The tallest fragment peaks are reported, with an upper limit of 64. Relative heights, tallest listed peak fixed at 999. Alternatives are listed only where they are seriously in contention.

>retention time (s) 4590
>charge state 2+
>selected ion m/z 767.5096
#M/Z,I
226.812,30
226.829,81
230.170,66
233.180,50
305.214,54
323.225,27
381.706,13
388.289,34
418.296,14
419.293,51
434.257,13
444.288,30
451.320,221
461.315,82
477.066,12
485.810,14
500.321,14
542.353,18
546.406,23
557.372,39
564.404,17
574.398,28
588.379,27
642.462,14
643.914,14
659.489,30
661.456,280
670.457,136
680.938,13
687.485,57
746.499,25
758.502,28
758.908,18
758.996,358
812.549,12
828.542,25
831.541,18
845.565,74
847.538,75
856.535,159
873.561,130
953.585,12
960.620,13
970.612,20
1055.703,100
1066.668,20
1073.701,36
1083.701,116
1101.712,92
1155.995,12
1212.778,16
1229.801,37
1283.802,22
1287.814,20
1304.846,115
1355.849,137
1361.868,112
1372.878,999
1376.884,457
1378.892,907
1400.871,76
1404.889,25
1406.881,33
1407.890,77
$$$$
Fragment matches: 758.996 (prec-NH3++), 661.456 (y3), 451.320 (y1), 856.535 (b4-NH3), 670.457 (b3-NH3), 873.561 (b4), 1083.701 (b6), 1055.703 (a6), 461.315 (b1), 847.538 (y4), 845.565 (a4), 687.485 (b3), 305.214 (cleaved tag), 557.372 (b2-NH3), 1073.701 (y6), 659.489 (a3), 574.398 (b2), 758.502 (prec-H2O++), 546.406 (a2), 970.612 (b5), 1066.668 (b6-NH3), 542.353 (b6++), 564.404 (y2), 485.810 (b5++), 960.620 (y5), 953.585 (b5-NH3)
First choice: (tmtpro)-RLLWPIK(tmtpro)
Probability correct: 99%
Other candidates: n/a
Modified residues: a TMTpro tag on the N-terminus and a TMTpro tag on K7
Chemical formula: C62[13C]14H126N14[15N]4O14
Precursor error: -0.4 ppm
Cleavages seen: 6 of 6
Protein: Catalase-peroxidase (katG, A0A150WW11)
Residues: 138-144
Organism: Bdellovibrio bacteriovorus

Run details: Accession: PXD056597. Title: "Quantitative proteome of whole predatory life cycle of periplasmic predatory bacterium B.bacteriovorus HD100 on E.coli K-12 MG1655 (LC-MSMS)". This one is from Bdellovibrio bacteriovorus HD100. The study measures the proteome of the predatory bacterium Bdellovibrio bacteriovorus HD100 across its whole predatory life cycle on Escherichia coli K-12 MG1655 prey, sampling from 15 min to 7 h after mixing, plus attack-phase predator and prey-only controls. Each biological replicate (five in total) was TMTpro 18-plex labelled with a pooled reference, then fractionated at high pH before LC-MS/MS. Sample conditions: strain: HD100 and K-12 MG1655; material: cell pellet; genotype: wild type; medium: Ca/HEPES buffer. The protease used was trypsin. The peptides were measured on Orbitrap Fusion Lumos.